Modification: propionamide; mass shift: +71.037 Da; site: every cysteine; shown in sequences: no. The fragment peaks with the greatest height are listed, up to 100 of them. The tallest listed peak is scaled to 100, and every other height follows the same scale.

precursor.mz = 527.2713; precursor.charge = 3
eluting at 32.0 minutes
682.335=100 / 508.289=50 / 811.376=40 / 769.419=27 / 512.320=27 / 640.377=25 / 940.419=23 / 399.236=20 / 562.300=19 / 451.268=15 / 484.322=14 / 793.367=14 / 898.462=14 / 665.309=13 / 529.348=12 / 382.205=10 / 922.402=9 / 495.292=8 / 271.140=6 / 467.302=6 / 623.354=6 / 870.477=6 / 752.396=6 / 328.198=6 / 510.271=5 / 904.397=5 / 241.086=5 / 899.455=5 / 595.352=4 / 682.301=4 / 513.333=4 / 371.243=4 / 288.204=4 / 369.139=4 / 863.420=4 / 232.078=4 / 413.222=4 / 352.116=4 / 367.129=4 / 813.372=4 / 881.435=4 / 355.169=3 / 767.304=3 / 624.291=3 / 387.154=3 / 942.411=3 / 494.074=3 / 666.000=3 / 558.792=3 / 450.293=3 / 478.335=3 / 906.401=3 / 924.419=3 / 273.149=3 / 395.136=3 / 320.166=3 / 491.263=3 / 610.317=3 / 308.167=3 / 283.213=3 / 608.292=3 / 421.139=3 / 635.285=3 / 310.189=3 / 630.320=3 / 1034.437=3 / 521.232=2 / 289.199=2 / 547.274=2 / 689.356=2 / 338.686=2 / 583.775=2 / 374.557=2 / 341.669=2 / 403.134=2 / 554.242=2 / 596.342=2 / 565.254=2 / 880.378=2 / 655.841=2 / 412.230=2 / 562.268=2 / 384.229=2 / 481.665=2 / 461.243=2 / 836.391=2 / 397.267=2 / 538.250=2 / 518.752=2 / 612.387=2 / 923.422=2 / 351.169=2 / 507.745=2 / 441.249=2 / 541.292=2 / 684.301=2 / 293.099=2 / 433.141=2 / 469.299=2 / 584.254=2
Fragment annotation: {"288.20": "y2 +LR", "451.27": "y3 +Y", "508.29": "y4 +G", "682.34": "y5 +C", "341.67": "y5²⁺", "811.38": "y6 +E", "940.42": "y7 +E", "328.20": "b3 +KAQ", "399.24": "b4 +A", "512.32": "b5 +L", "640.38": "b6 +Q", "769.42": "b7 +E", "898.46": "b8 +E", "491.26": "y4-NH3", "665.31": "y5-NH3", "793.37": "y6-H2O", "922.40": "y7-H2O", "310.19": "b3-H2O", "382.21": "b4-NH3", "495.29": "b5-NH3", "623.35": "b6-NH3", "752.40": "b7-NH3", "881.44": "b8-NH3", "371.24": "a4", "484.32": "a5", "612.39": "a6", "271.14": "int(AQA)", "369.14": "int(QEE-H2O)", "387.15": "int(QEE)", "395.14": "int(CGY)", "433.14": "int(EEC)", "441.25": "int(QALQ)"}
Leading candidate: KAQALQEECGYLR
Confidence: secure, 99%
Mass error: +6.1 ppm | Matched intensity: 68% | Bonds covered: 9 of 12 | Protein match: Neurofilament heavy polypeptide (NEFH, P12036) | Taxon: Homo sapiens | Observed mass: 1578.792 Da | Order not shown by the fragments: K1-Q3, L12-R13

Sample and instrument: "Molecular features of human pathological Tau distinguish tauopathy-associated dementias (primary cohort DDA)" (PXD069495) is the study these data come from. Source organism: Homo sapiens. Peptides were produced with trypsin as the protease. Acquired on timsTOF Pro.